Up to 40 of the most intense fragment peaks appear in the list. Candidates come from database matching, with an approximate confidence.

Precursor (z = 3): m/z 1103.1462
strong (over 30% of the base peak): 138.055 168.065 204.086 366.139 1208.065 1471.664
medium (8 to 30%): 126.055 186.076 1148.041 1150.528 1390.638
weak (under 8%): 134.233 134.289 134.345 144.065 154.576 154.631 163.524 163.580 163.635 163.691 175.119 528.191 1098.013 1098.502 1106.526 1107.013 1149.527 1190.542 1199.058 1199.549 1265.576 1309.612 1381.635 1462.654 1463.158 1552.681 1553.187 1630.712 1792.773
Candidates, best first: no confident match
Measured neutral mass: 3306.417 Da

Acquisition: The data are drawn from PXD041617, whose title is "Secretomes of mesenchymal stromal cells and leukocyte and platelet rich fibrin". Source species: Homo sapiens. Sample conditions: material: L-PRF conditioned medium; extract: conditioned medium, 3 kDa ultrafiltration. Proteolysis: trypsin. Fragmentation: HCD; instrument: LTQ Orbitrap Elite.